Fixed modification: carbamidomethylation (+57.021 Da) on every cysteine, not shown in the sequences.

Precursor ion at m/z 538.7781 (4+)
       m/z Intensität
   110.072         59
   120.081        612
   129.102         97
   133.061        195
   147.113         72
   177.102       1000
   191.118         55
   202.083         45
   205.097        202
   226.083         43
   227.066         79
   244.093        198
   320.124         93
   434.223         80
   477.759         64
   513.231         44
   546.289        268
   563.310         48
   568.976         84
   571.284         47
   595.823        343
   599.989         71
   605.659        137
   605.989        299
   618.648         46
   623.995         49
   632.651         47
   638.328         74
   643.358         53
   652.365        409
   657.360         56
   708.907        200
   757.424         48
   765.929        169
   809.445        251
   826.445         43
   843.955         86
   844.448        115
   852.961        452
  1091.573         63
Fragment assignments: y1 at 147.113; y4 at 434.223; y5 at 571.284; y7 at 826.445; y8(2+) at 477.759; y9 at 1091.573; y9(2+) at 546.289; y10(2+) at 595.823; y11(2+) at 652.365; y12(2+) at 708.907; y13(2+) at 765.929; y14(2+) at 809.445; y15(2+) at 852.961; y15(3+) at 568.976; b2 at 205.097; b3 at 320.124; y1-H2O at 129.102; y11-H2O(2+) at 643.358; y15-H2O(2+) at 843.955; y15-NH3(2+) at 844.448; a2 at 177.102; internal-SN at 202.083; internal-DQ at 244.093; H immonium at 110.072; F immonium at 120.081
Possible peptides:
- GFDQSSNLLVHQRVHTGEK [almost certain]
PTMs: none | Theoretical neutral mass: 2151.0821 Da | Precursor mass error: +0.5 ppm | Explained intensity: 80% | Bonds covered: 14 of 18 | Neutral mass: 2151.083 Da

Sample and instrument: Fragmentation was carried out by HCD. The sample consists of synthetic peptides.